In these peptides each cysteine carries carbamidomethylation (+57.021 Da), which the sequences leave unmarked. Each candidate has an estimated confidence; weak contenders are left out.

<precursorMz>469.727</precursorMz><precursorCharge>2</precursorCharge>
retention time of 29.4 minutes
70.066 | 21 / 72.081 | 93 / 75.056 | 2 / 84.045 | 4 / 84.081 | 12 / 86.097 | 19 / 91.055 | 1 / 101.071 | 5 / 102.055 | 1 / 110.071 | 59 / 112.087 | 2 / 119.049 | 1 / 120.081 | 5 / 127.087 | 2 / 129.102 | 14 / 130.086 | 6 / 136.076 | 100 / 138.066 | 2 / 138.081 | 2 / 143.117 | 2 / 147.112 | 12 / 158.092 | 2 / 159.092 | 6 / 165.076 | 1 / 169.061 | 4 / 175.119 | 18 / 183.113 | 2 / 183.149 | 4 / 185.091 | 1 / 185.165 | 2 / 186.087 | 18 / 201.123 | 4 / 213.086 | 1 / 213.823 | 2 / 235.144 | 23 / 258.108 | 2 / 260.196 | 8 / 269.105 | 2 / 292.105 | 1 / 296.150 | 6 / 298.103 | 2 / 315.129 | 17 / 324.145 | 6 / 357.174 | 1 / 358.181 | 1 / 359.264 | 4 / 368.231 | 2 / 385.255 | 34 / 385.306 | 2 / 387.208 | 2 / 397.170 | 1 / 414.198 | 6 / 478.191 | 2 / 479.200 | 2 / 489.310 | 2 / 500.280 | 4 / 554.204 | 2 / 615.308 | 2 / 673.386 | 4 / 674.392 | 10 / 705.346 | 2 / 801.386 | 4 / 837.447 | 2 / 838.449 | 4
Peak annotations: 110.071 [H immonium] | 385.255 [y3+] | 70.066 [P immonium] | 86.097 [L/I immonium] | 175.119 [y1+] | 159.092 [W immonium] | 296.150 [a2+] | 324.145 [b2+] | 500.280 [y4+] | 801.386 [y6+] | 554.204 [b4+] | 615.308 [y5+] | 112.087 [R-NH3 immonium] | 158.092 [y1-NH3+] | 368.231 [y3-NH3+]
Likeliest peptide: HWDDPIR - 0.99
Modified residues: none | Intensity explained: 31% | Measured neutral mass: 937.439 Da

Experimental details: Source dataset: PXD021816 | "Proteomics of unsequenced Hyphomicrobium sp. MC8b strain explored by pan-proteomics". Source species: Hyphomicrobium sp. MC8b. Sample conditions: strain: MC8b; material: cells; medium: mineral minimal medium; time: exponential phase; genome: PRJEB40967. The proteins were cleaved with trypsin. The data come from Q Exactive HF.